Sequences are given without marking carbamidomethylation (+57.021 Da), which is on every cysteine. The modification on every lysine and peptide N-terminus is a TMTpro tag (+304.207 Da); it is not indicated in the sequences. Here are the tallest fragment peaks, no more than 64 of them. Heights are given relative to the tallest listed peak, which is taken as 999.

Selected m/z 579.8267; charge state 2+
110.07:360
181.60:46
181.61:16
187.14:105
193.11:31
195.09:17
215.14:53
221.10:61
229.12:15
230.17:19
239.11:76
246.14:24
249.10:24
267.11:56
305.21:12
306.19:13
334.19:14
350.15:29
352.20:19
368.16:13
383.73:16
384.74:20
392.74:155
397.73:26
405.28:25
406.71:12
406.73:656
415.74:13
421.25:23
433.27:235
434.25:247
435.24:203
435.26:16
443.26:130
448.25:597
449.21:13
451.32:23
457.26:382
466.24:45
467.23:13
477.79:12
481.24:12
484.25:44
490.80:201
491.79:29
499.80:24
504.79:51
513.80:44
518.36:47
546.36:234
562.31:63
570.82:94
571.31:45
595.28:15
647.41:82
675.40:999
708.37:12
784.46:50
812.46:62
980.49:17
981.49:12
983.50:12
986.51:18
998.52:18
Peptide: QIEHTLN, 95%
Precursor error: +2.0 ppm
Explained intensity: 77%
Bond coverage: 6 of 6
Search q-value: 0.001
Precursor neutral mass: 1157.639 Da
Cleavage: one end was not made by the enzyme
Explained peaks:
110.07:360 "Imm-H"
181.60:46 "?"
181.61:16 "?"
187.14:105 "internal TL-28"
193.11:31 "?"
195.09:17 "?"
215.14:53 "internal TL"
221.10:61 "internal HT-18"
229.12:15 "y2-17"
230.17:19 "?"
239.11:76 "internal HT"
246.14:24 "y2"
249.10:24 "internal EH-18"
267.11:56 "internal EH"
305.21:12 "intact tag"
306.19:13 "?"
334.19:14 "internal HTL-18"
350.15:29 "internal EHT-18"
352.20:19 "internal HTL"
368.16:13 "internal EHT"
383.73:16 "?"
384.74:20 "?"
392.74:155 "?"
397.73:26 "b4-18^2"
405.28:25 "a1"
406.71:12 "?"
406.73:656 "b4^2"
415.74:13 "?"
421.25:23 "?"
433.27:235 "b1"
434.25:247 "?"
435.24:203 "?"
435.26:16 "?"
443.26:130 "?"
448.25:597 "b5-18^2"
449.21:13 "?"
451.32:23 "?"
457.26:382 "b5^2"
466.24:45 "y4-18"
467.23:13 "y4-17"
477.79:12 "?"
481.24:12 "internal IEHT"
484.25:44 "y4"
490.80:201 "?"
491.79:29 "?"
499.80:24 "?"
504.79:51 "b6-18^2"
513.80:44 "b6^2"
518.36:47 "a2"
546.36:234 "b2"
562.31:63 "?"
570.82:94 "parent-18^2"
571.31:45 "parent-17^2"
595.28:15 "y5-18"
647.41:82 "a3"
675.40:999 "b3"
708.37:12 "y6-18"
784.46:50 "a4"
812.46:62 "b4"
980.49:17 "?"
981.49:12 "?"
983.50:12 "?"
986.51:18 "?"
998.52:18 "?"

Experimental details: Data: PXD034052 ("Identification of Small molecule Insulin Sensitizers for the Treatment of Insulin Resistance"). The sample material stems from Mus musculus. Sample details: multiplex: pooled TMTpro-16plex channels of mixed experimental conditions. Proteolysis: trypsin. The mass spectrometer used was Orbitrap Eclipse, with HCD as the fragmentation method.